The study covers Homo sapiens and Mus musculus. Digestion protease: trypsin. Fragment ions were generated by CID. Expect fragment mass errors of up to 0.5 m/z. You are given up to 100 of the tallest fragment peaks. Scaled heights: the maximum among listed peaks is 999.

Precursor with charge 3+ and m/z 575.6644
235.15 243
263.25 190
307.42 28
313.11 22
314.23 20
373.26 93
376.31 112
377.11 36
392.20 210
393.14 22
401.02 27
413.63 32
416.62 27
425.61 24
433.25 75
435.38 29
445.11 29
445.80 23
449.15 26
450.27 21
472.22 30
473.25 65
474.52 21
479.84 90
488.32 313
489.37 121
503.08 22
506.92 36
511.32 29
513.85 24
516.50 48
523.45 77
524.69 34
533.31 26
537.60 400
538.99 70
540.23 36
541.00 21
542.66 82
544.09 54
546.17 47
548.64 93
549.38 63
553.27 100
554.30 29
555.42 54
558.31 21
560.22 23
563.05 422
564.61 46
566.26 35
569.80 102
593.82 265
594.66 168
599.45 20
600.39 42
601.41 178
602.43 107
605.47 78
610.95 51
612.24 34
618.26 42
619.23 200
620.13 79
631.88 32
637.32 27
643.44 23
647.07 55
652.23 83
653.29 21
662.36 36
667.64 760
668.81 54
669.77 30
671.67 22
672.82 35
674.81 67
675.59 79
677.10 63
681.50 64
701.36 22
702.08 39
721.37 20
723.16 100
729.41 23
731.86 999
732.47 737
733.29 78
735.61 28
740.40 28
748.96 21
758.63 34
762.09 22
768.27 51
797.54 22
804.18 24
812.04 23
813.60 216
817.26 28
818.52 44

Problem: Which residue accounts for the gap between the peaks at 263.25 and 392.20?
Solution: Subtraction gives 128.95, which matches the residue mass of glutamate (E) (129.04).

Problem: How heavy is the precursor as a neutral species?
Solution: 1723.971 Da, found by subtracting 1.00728 from the m/z and multiplying the difference by 3.

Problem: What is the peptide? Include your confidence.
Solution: VYEFLDK[+229.1629]LDVVR
Reliability: high

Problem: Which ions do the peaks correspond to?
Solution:
  373.26 y3
  488.32 y4
  601.41 y5
  479.84 y6 2+
  537.60 y7 2+
  593.82 y8 2+
  667.64 y9 2+
  731.86 y10 2+
  813.60 y11 2+
  542.66 y11 3+
  263.25 b2
  392.20 b3
  652.23 b5
  563.05 b7 2+
  619.23 b8 2+
  723.16 y10-H2O 2+
  235.15 a2
  569.80 precursor-H2O 3+
  393.14 b3 iso1
  489.37 y4 iso1
  653.29 b5 iso1

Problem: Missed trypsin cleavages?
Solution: Missed after K7; count 1.

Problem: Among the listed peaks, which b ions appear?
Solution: b2, b3, b5, b7 and b8.